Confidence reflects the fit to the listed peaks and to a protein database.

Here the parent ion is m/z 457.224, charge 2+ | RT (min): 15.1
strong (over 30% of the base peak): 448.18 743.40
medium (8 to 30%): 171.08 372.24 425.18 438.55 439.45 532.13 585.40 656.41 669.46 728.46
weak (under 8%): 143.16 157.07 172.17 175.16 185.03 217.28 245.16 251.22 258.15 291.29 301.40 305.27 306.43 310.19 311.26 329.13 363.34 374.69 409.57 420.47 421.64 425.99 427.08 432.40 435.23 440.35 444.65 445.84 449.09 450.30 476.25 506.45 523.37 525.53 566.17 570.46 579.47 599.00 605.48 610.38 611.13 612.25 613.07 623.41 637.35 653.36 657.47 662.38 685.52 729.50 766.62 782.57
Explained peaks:
- y3, 291.29
- y5, 585.40
- y6, 656.41
- y7, 743.40
- y7++, 372.24
- b2, 171.08
- b6, 623.41
- b4-H2O, 311.26
- a2, 143.16
- parent-H2O++, 448.18
- y6 13C, 657.47
Likeliest peptide: AVSAFM(+15.99)SGK
ID confidence: highly likely
Mods: oxidation on M6
Theoretical neutral mass: 912.4375 Da
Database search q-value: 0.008
Residues whose order the peaks leave open: A1-V2, F5-M6, S7-K9

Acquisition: The analysed material came from Magallana gigas. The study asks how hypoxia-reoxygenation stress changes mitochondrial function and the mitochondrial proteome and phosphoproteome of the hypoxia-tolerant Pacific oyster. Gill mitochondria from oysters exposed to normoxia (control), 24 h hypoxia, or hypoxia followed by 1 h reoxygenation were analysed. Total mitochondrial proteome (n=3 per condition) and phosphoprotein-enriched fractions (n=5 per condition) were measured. Sample conditions: material: gill mitochondria. Enzyme used for proteolysis: trypsin. For these spectra the fragmentation method was CID. Fragment tolerance: 0.5 m/z.